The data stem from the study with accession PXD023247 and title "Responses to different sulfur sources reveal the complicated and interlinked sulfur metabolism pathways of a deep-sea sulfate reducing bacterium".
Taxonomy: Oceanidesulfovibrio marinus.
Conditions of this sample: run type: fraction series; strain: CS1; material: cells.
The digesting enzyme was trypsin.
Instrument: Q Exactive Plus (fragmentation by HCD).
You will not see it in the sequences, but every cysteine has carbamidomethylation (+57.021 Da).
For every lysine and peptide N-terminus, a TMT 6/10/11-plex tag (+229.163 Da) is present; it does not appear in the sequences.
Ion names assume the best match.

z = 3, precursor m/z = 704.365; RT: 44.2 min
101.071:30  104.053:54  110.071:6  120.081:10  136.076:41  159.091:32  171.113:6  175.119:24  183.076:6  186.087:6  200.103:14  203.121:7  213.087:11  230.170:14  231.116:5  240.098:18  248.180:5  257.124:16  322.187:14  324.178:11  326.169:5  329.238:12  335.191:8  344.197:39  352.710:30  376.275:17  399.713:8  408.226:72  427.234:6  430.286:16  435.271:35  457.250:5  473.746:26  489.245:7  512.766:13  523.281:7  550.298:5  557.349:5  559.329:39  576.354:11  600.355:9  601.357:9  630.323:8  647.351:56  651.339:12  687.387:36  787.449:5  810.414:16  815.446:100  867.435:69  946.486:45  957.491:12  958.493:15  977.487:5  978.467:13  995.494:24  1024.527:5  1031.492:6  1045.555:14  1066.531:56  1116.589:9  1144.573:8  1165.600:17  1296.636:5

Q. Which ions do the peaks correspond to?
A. y1 +R 175.119 | y2 +F 322.187 | y3 +I 435.271 | y4 +D 550.298 | y5 +P 647.351 | y5^2+ 324.178 | y6 +Y 810.414 | y7 +G 867.435 | y8 +Q 995.494 | y9 +A 1066.531 | y10 +V 1165.600 | y11 +M 1296.636 | b1 +V 329.238 | b2 +T 430.286 | b3 +E 559.329 | b4 +Q 687.387 | b5 +Q 815.446 | b6 +M 946.486 | b7 +V 1045.555 | b8 +A 1116.589 | y5-NH3 630.323 | y8-H2O 977.487 | y8-NH3 978.467 | y8-H2O^2+ 489.245 | a5 787.449 | int(VA) 171.113 | int(QG) 186.087 | int(AQ) 200.103 | int(MV-CO) 203.121 | int(PD) 213.087 | int(MV) 231.116 | int(QQ) 257.124 | int(PDI) 326.169 | immonium Q 101.071 | immonium M 104.053 | immonium F 120.081 | immonium Y 136.076 | tag ion 230.170

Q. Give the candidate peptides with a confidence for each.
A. VTEQQMVAQGYPDIFR (confidence 0.99)